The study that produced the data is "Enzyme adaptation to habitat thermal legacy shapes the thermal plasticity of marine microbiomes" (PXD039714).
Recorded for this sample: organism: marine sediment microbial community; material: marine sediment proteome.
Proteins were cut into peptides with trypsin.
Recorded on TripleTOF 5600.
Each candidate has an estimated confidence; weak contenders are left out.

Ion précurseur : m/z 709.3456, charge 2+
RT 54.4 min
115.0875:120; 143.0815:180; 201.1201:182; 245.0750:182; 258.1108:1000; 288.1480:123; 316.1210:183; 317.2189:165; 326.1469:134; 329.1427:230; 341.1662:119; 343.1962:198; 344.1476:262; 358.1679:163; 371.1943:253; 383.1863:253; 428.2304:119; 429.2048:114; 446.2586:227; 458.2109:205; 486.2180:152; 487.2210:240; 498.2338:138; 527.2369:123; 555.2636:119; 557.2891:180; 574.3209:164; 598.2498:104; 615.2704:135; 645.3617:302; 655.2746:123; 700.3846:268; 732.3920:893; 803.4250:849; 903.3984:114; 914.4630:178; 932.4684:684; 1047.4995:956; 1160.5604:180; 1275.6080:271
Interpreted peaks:
b3 258.1108
y10 1047.4995
y7 732.3920
y8 803.4250
y9 932.4684
y6 645.3617
y12 1275.6080
DLD internal 344.1476
b4 371.1943
y4 446.2586
a4 343.1962
DE internal 245.0750
b2 143.0815
y5-NH3 557.2891
y11 1160.5604
y9-H2O 914.4630
y3 317.2189
y5 574.3209
b5 486.2180
b6 615.2704
a2 115.0875
Proposed peptide: AADLDEASAQEAVK (confidence 0.99)
Calculated mass: 1416.6733 Da
Precursor error: +2.4 ppm
Explained intensity: 71%
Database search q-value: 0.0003
Neutral mass: 1416.677 Da
Residues the ladder does not order: A12-K14